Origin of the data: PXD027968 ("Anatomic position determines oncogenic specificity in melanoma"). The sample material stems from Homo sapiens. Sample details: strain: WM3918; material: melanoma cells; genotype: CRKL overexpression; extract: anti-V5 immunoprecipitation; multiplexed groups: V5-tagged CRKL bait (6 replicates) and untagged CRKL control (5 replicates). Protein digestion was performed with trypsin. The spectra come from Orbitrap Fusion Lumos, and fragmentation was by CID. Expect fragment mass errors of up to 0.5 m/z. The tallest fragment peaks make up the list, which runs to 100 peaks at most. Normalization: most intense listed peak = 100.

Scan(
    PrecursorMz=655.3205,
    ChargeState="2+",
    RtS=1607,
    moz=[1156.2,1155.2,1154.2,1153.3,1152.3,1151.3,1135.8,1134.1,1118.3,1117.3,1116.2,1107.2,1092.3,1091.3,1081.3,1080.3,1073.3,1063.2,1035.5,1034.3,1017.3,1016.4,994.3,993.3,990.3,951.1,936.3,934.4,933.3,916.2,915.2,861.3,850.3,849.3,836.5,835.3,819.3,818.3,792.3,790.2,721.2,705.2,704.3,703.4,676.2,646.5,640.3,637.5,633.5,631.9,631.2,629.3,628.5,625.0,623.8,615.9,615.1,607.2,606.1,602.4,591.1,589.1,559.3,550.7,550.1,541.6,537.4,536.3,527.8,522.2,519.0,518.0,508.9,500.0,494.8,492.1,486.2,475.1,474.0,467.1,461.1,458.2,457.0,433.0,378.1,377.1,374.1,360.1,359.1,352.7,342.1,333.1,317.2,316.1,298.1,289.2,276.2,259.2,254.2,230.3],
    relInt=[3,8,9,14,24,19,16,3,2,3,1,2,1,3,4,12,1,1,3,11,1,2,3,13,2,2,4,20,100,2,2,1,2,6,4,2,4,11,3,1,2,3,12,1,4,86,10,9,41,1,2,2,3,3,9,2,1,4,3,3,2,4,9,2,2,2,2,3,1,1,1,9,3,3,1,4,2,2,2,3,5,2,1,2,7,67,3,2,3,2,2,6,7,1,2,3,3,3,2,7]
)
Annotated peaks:
y2 276.2
y3 377.1
y4 492.1
y5 606.1
y6 792.3
y7 849.3
y8 936.3
y9 993.3
b1 317.2
b2 374.1
b3 461.1
b4 518.0
b5 704.3
b6 818.3
b7 933.3
b8 1034.3
y3-H2O 359.1
y4-NH3 475.1
y5-NH3 589.1
b7-NH3 916.2
a1 289.2
a3 433.0
a5 676.2
precursor-H2O^2+ 646.5
y3 M+1 378.1
b4 M+1 519.0
b5 M+1 705.2
b6 M+1 819.3
y7 M+1 850.3
b7 M+1 934.4
y9 M+1 994.3
Best match: (+229.16)-SGSGWNDTTR
Reliability: secure, 99%
Mods: a TMT 6/10/11-plex tag on the N-terminus
Elemental formula: C51[13C]4H85N16[15N]O20
Error: +0.2 ppm
Share of listed intensity explained: 57%
Cleavages seen: 8 of 9
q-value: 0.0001
Measured neutral mass: 1308.626 Da